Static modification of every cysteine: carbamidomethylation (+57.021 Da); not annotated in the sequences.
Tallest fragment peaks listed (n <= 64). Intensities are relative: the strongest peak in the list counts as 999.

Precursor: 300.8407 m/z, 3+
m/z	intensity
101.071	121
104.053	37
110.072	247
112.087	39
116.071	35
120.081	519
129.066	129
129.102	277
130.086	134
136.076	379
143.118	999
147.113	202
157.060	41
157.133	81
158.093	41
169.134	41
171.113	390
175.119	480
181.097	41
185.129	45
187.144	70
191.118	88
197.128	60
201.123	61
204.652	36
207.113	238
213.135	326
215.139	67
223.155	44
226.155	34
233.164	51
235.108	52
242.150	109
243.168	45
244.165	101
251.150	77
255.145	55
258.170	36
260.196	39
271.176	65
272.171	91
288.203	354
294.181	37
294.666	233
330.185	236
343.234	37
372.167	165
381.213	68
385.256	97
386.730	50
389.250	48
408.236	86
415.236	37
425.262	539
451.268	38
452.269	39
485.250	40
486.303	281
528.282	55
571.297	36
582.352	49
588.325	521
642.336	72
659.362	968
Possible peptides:
1. AGLAYHLR [99%]
Elemental formula: C41H65N13O10; Theoretical neutral mass: 899.4977 Da; Matched intensity: 71%; Protein match: Zinc finger protein 512 (ZNF512, Q96ME7); Residues: 300-307; Stretches of unproven order: none
Peak annotations: 175.119: y1 +R, 288.203: y2 +L, 425.262: y3 +H, 213.135: y3++, 588.325: y4 +Y, 294.666: y4++, 659.362: y5 +A, 330.185: y5++, 386.730: y6++ +L, 415.236: y7++ +G, 129.066: b2 +AG, 242.150: b3 +L, 158.093: y1-NH3, 271.176: y2-NH3, 408.236: y3-NH3, 571.297: y4-NH3, 642.336: y5-NH3, 101.071: a2, 143.118: internal-GL-CO, 157.133: internal-LA-CO, 171.113: internal-GL, 185.129: internal-LA, 207.113: internal-AY-CO, 223.155: internal-HL-CO, 235.108: internal-AY, 251.150: internal-HL, 372.167: internal-AYH, 485.250: internal-LAYH, 110.072: immonium H, 112.087: immonium R-NH3, 136.076: immonium Y

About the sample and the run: Sample species: Homo sapiens. Experimental condition: material: cell line; strain: SNU119. Digestion: trypsin. Fragmentation | HCD.